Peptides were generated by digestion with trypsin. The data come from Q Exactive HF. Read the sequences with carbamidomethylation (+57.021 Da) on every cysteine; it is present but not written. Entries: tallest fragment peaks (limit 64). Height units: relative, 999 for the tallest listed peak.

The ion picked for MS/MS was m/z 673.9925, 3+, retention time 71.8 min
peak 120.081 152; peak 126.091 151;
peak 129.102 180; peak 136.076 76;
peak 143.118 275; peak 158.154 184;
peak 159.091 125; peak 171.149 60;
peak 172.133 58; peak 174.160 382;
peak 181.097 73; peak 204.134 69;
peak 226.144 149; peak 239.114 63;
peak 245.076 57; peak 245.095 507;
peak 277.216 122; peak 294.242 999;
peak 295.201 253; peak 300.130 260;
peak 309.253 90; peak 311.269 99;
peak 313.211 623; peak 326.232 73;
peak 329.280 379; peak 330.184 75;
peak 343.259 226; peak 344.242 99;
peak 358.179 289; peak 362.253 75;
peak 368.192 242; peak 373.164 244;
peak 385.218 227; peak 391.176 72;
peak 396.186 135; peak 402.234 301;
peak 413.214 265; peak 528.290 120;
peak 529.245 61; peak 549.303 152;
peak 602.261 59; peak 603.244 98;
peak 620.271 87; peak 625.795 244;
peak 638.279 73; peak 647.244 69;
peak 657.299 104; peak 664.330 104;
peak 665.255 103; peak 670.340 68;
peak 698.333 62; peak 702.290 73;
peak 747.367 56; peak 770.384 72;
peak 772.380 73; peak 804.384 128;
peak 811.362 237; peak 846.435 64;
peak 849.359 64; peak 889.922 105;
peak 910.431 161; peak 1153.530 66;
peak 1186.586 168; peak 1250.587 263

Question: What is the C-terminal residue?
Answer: The residue is lysine (K).

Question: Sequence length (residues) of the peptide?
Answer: Peptide length = 19 residues.

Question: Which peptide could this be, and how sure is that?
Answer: AGGNIPM(ox)IPGWVM(ox)DFPTGK - 99%

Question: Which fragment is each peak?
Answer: 120.081 imm F, 129.102 y1-18, 159.091 imm W, 204.134 y2, 300.130 b4, 358.179 int. IPM(ox), 385.218 a5, 396.186 b5-17, 402.234 y4, 413.214 b5, 549.303 y5, 625.795 y11(2+), 657.299 b7, 664.330 y6, 698.333 int. PM(ox)IPGW, 702.290 int. PGWVM(ox)D, 747.367 y7-64, 770.384 b8, 772.380 y14-64(2+), 804.384 y14(2+), 811.362 y7, 846.435 y8-64, 910.431 y8, 1153.530 y10, 1186.586 y11-64, 1250.587 y11

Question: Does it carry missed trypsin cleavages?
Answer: It has none.

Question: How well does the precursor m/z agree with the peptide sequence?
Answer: The calculated m/z comes out at 673.9937, for an error of -1.8 ppm.

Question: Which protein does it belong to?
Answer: Hexokinase-2 (HXK2, P83776), residues 59 to 77.